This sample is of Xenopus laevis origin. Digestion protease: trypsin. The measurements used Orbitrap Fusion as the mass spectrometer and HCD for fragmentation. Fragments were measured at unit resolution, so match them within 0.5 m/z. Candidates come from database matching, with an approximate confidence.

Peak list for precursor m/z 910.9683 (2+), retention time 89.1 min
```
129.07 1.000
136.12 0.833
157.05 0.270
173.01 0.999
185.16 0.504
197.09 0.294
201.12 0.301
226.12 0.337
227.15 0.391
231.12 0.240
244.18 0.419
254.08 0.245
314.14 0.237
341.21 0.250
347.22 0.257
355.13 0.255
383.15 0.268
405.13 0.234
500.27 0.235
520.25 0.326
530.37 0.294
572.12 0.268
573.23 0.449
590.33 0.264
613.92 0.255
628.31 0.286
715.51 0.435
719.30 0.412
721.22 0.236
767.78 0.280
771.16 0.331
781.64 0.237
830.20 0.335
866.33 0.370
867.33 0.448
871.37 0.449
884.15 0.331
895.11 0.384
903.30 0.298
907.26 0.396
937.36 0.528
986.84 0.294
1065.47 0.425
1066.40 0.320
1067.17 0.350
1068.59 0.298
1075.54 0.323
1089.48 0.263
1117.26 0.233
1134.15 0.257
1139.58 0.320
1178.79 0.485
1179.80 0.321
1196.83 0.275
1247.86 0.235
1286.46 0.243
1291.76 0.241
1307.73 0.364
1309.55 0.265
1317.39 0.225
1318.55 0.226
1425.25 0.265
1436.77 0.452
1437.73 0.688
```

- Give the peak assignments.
  y3: 347.22
y5: 590.33
y6: 719.30
y7: 866.33
y8: 937.36
y9: 1065.47
y10: 1178.79
y11: 1307.73
y12: 1436.77
b2: 185.16
y1-H2O: 129.07
y5-H2O: 572.12
b3-H2O: 254.08
a2: 157.05
a3: 244.18
y9 13C: 1066.40
y10 13C: 1179.80

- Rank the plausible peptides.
  IASIEEIQAFENELSK
Probability correct: 0.99
Close rivals: none in contention

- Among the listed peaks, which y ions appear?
  y3, y5, y6, y7, y8, y9, y10, y11 and y12.